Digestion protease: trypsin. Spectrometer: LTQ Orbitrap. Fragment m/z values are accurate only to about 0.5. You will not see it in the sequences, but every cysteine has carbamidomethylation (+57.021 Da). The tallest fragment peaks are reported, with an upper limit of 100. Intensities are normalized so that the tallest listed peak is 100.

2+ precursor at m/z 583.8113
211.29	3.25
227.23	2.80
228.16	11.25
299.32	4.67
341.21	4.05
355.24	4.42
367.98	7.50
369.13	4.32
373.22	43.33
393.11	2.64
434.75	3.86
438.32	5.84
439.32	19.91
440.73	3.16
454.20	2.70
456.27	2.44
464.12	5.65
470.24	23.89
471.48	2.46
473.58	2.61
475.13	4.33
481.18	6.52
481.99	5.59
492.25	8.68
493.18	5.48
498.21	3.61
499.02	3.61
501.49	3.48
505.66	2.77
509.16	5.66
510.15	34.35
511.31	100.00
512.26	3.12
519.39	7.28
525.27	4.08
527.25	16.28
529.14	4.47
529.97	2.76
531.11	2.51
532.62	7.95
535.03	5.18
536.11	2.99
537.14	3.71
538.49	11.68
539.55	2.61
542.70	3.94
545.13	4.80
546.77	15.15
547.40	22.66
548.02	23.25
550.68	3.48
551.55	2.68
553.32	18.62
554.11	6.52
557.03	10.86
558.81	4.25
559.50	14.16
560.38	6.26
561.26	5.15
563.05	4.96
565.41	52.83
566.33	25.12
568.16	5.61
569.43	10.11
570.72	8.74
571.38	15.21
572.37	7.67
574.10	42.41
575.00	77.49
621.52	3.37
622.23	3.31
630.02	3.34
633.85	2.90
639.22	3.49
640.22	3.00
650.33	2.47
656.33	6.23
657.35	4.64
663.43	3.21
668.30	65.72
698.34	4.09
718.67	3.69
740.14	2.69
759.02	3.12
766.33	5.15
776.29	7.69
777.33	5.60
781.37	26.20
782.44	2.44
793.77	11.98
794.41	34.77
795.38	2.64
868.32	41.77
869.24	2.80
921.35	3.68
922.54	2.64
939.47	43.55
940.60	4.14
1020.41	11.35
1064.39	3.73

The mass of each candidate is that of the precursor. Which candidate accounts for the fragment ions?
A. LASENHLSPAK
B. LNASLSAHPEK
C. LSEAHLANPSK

It is B, LNASLSAHPEK.

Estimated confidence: very strong, 99%
Identified fragments: 228.16: b2, 373.22: y3, 470.24: y9++, 481.18: b5-H2O, 492.25: y4-H2O, 510.15: y4, 527.25: y10++, 575.00: p-H2O++, 639.22: b7-H2O, 650.33: y6-H2O, 657.35: b7, 668.30: y6, 776.29: b8-H2O, 781.37: y7, 782.44: y7 M+1, 794.41: b8, 795.38: b8 M+1, 868.32: y8, 869.24: y8 M+1, 939.47: y9, 940.60: y9 M+1, 1020.41: b10